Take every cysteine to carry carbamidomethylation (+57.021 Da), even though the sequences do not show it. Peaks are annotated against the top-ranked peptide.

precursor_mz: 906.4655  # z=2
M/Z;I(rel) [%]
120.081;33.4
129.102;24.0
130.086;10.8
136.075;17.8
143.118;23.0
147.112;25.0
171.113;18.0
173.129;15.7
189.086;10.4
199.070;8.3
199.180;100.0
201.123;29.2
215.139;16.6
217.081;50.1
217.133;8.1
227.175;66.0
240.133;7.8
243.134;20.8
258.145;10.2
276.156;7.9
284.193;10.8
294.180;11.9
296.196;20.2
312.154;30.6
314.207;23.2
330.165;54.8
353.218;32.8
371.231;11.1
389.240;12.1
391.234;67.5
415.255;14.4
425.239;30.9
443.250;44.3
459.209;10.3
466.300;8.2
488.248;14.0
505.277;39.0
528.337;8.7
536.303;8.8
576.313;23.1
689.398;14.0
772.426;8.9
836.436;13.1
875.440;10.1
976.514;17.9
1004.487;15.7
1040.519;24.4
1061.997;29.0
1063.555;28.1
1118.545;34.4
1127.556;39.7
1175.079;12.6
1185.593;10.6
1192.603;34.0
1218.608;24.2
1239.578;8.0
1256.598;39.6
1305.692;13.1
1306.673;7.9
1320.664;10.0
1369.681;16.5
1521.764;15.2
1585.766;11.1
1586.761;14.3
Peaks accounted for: y1 = 147.11, y2 = 294.18, y3 = 391.23, y4 = 505.28, y5 = 576.31, y6 = 689.40, y7 = 836.44, y9 = 1040.52, y10 = 1127.56, y11 = 1256.60, y12 = 1369.68, y14 = 1585.77, b2 = 227.18, b3 = 314.21, b4 = 443.25, y1-H2O = 129.10, y1-NH3 = 130.09, y4-NH3 = 488.25, y10-CH4SO = 1063.56, y11-CH4SO = 1192.60, y11-NH3 = 1239.58, y14-CH4SO = 1521.76, b3-H2O = 296.20, b4-H2O = 425.24, b11-H2O = 1218.61, a2 = 199.18, a4 = 415.26, LS-CO internal = 173.13, SE-CO internal = 189.09, SE-H2O internal = 199.07, LS internal = 201.12, EI-CO internal = 215.14, SE internal = 217.08, EI internal = 243.13, LSE-H2O internal = 312.15, LSE internal = 330.17, SEIE internal = 459.21, imm(F) = 120.08, y14 13C = 1586.76
Candidate: ILSEIESGFM[+15.9949]LANPFK 99%
Monoisotopic mass: 1810.9175 Da
Precursor mass error: -0.6 ppm
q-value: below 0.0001
Species: Mus musculus

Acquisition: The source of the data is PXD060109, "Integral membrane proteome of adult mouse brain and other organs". The specimen is from Mus musculus. Sample details: genotype: wild type; material: lung; extract: integral membrane fraction (carbonate-extracted); time: adult. Peptides were produced with trypsin as the protease.